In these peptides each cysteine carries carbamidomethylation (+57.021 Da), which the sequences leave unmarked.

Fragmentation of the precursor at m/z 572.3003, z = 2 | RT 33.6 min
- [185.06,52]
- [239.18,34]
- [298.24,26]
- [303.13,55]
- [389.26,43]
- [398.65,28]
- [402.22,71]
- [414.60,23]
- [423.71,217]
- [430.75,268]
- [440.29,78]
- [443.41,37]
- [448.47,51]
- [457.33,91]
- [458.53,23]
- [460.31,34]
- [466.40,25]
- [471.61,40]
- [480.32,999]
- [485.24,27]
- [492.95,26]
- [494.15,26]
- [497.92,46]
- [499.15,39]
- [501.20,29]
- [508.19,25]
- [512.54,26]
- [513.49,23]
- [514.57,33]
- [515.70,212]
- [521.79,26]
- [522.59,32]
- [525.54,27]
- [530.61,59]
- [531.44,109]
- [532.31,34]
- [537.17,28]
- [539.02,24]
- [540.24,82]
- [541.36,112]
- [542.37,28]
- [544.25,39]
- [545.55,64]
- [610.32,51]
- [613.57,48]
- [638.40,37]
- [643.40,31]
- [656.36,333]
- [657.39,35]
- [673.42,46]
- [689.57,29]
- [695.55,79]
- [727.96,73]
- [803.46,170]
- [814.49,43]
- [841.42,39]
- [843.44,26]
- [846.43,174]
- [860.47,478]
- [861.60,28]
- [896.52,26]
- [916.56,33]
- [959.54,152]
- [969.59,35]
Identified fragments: y2 +QR = 303.13, y7 = 803.46, y8 +R = 959.54, y8++ = 480.32, y9++ +A = 515.70, b2 +LA = 185.06, b6 = 656.36, b8 +GQ = 841.42, b9 +Q = 969.59, b6-H2O = 638.40, b6 isotope = 657.39
Best hit: LARGEEGQQR, probability 65% or LAGVEEELQR, probability 30%
Precursor neutral mass: 1142.586 Da

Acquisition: Species listed for the study: Mus musculus and Rattus norvegicus. Experimental condition: material: brain membrane fraction; treatment: affinity purification with anti-NRX1-3; method: Orbitrap Elite, CID top10. The sample was digested using trypsin. Fragmented by CID. Fragment masses are of low resolution, good to about 0.5 m/z.